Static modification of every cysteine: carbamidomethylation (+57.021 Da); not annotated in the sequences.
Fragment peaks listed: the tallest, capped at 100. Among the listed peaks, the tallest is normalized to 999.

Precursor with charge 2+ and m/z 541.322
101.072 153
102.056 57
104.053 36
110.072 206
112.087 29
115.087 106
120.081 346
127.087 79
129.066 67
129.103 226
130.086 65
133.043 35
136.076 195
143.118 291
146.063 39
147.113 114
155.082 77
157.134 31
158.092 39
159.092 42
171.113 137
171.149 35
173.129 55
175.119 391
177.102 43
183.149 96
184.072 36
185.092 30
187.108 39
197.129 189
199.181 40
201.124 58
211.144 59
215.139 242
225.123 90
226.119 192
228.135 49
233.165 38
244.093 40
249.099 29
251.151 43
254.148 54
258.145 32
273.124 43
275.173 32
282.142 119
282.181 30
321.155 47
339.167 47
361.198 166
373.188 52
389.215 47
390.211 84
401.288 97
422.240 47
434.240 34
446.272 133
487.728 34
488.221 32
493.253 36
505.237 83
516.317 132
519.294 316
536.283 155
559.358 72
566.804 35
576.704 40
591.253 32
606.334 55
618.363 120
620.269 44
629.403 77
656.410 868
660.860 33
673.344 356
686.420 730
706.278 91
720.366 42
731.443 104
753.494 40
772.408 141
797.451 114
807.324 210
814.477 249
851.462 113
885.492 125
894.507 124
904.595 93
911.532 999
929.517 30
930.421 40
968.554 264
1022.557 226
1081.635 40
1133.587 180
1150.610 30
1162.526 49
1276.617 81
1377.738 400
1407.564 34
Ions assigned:
101.072: imm Q
112.087: imm R-NH3
143.118: a2
158.092: y1-NH3
171.113: b2
175.119: y1
401.288: y3
516.317: y4
629.403: y5
686.420: y6
797.451: y7-NH3
814.477: y7
894.507: y8-NH3
911.532: y8
968.554: y9
1081.635: p
Interpretation: LGPQGIDLLR 99%
Chemical formula: C48H84N14O14
Share of listed intensity explained: 31%
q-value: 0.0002
Protein match: Cell division control protein 2 homolog 1 (CRK1, P38973)
Residues: 266-275
Species: Trypanosoma brucei
Neutral mass: 1080.629 Da
Residues the ladder does not order: none

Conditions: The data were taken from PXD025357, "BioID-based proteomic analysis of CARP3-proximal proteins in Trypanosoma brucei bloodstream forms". The sample derives from Trypanosoma brucei. Conditions of this sample: material: cells; time: bloodstream form. Proteins were subjected to digestion with trypsin. Acquisition was done on Q Exactive. Where isotope peaks gave a fragment's charge, it was converted to its singly charged m/z.